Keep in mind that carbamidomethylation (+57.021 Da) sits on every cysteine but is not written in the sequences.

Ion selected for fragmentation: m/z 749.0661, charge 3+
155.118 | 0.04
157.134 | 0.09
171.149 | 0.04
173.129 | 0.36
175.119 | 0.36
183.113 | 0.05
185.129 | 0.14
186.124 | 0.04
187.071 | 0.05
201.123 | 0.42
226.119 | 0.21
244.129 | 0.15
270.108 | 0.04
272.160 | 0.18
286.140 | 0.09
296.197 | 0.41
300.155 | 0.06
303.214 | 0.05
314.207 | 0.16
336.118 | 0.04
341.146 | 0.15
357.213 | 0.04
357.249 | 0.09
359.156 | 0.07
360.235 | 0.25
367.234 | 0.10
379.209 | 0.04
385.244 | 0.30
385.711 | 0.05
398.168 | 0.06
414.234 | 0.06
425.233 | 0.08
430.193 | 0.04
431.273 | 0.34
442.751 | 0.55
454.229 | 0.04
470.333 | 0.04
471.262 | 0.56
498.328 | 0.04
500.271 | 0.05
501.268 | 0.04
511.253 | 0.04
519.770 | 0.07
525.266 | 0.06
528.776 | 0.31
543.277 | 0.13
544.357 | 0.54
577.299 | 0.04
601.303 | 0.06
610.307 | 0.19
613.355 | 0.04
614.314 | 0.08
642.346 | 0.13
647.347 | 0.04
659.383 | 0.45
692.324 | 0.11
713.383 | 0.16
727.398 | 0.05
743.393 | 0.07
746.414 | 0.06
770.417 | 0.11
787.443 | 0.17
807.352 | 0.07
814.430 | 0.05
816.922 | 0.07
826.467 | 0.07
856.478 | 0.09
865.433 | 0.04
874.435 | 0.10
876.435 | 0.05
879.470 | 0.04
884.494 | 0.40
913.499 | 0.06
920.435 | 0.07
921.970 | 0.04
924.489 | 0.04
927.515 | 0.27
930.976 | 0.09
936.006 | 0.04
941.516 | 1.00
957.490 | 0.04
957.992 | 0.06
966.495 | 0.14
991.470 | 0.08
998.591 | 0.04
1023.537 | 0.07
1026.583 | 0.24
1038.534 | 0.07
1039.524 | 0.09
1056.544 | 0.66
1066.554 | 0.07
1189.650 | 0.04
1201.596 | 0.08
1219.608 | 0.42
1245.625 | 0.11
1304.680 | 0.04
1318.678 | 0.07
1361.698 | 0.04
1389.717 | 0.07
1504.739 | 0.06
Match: LSIAIDKDAVYN(+0.98)GPQDLAGKR - 0.99
Modified residues: deamidation on N12
Monoisotopic mass: 2244.1750 Da
Mass error: +0.6 ppm
Backbone bonds with an ion: 20 of 20
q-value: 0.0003
Measured neutral mass: 2244.176 Da
Order taken from the database: none
Peak assignments: 157.134 (IA-CO internal); 173.129 (a2); 175.119 (y1); 183.113 (b2-H2O); 185.129 (IA internal); 186.124 (GK internal); 187.071 (DA internal); 201.123 (b2); 226.119 (PQ internal); 244.129 (DK internal); 270.108 (N(+0.98)GP internal); 272.160 (SIA internal); 286.140 (DAV internal); 296.197 (b3-H2O); 300.155 (AID internal); 303.214 (y2); 314.207 (b3); 336.118 (YN(+0.98)G internal); 341.146 (PQD internal); 357.213 (IDK internal); 357.249 (a4); 359.156 (DKD internal); 360.235 (y3); 367.234 (b4-H2O); 385.244 (b4); 385.711 (y7-NH3++); 398.168 (N(+0.98)GPQ internal); 414.234 (KDAV internal); 430.193 (DKDA internal); 431.273 (y4); 442.751 (y8++); 454.229 (PQDL internal); 470.333 (a5); 471.262 (y9++); 498.328 (b5); 519.770 (y10-H2O++); 525.266 (PQDLA internal); 528.776 (y10++); 544.357 (y5); 601.303 (y11-H2O++); 610.307 (y11++); 613.355 (b6); 659.383 (y6); 743.393 (parent-NH3+++); 770.417 (y7-NH3); 787.443 (y7); 816.922 (y15++); 856.478 (b8); 865.433 (y16-H2O++); 874.435 (y16++); 884.494 (y8); 921.970 (y17-H2O++); 924.489 (y9-NH3); 927.515 (b9); 930.976 (y17++); 941.516 (y9); 957.490 (y18-H2O++); 957.992 (y18-H2O++ isotope); 966.495 (y18++); 998.591 (a10); 1026.583 (b10); 1038.534 (y10-H2O); 1039.524 (y10-NH3); 1056.544 (y10); 1066.554 (y20++); 1189.650 (b11); 1201.596 (y11-H2O); 1219.608 (y11); 1304.680 (b12); 1318.678 (y12); 1361.698 (b13); 1389.717 (y13); 1504.739 (y14)

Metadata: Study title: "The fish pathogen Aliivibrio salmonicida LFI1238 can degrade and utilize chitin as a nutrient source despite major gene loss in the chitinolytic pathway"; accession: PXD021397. Organism: Aliivibrio salmonicida LFI1238. Conditions of this sample: strain: LFI1238; medium: minimal medium with 1% beta-chitin as sole carbon source; time: mid-exponential phase. Proteins were subjected to digestion with trypsin. MS2 spectra: HCD, acquired on Q Exactive.